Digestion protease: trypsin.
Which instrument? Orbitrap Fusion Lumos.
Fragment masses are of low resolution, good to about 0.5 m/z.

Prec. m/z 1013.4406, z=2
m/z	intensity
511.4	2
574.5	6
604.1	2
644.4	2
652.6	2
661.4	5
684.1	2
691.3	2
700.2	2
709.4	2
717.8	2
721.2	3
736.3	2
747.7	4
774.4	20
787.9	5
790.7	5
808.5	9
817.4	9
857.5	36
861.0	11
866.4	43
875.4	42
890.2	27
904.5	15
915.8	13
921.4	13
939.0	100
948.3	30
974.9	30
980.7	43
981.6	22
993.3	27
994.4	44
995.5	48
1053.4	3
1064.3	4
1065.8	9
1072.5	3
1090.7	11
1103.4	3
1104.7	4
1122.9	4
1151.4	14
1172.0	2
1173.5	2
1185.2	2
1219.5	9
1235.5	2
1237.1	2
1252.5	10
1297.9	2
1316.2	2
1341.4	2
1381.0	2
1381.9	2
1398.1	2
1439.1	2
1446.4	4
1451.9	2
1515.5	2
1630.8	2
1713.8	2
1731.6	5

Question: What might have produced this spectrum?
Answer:
  (tmt)-SQESLTSQES(ph)EDTYL [0.98]

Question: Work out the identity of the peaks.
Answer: b3 (574.5), b4-NH3 (644.4), b4 (661.4), y6-H3PO4 (709.4), b5 (774.4), b6-H2O (857.5), b6 (875.4), y9-H3PO4 (1053.4), y8 (1064.3), b8-H2O (1072.5), b8 (1090.7), y9 (1151.4), b9 (1219.5), y10 (1252.5), b13-H2O (1713.8)

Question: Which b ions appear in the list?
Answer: b3, b4, b5, b6, b8 and b9.

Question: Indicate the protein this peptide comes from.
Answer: TBC1 domain family member 10A (TBC1D10A, Q9BXI6), residues 494 to 508.

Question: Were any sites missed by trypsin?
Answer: Count: 0.

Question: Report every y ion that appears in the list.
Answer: y8, y9 and y10.